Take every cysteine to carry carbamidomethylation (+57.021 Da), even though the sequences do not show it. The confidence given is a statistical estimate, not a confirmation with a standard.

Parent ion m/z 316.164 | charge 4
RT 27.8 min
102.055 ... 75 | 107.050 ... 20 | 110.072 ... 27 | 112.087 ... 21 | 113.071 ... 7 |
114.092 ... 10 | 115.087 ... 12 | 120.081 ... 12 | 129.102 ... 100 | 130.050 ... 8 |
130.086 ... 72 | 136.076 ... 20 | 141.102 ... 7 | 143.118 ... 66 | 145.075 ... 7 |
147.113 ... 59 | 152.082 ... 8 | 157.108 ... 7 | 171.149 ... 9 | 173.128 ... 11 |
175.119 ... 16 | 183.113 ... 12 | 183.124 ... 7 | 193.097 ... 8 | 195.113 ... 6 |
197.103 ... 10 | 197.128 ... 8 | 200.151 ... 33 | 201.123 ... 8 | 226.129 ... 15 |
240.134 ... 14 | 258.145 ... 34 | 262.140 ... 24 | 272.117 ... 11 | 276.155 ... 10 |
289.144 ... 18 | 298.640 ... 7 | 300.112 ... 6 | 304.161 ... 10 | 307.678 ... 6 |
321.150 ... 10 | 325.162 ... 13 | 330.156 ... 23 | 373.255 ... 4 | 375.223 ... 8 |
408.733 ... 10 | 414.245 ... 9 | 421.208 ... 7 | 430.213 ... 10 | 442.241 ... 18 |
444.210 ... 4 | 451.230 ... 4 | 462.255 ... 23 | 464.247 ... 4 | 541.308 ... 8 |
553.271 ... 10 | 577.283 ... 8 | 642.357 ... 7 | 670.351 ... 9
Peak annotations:
y1 147.113
y2 276.155
y3 375.223
y7++ 408.733
y9++ 553.271
b5++ 330.156
b7++ 444.210
y1-H2O 129.102
y1-NH3 130.086
y2-H2O 258.145
y8-H2O++ 464.247
b2-NH3 300.112
b5-H2O++ 321.150
a2 289.144
internal-EGRV 442.241
E immonium 102.055
R-NH3 immonium 112.087
Assignment: RCEGRVEVEK
Confidence: near certain
Elemental formula: C50H88N18O18S
Theoretical neutral mass: 1260.6245 Da
Share of listed intensity explained: 48%
Cleavages seen: 6 of 9
From protein: CD5 molecule like (CD5L, A0A9L0TP99)
Location: 74-83
Protein's organism: Equus caballus
Stretches of unproven order: C2-E3, G4-R5, V6-E7

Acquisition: Derived from Equus caballus. Sample conditions: material: synovial fluid; extract: ProteoMiner depleted. enzyme=trypsin. Instrument: Q Exactive.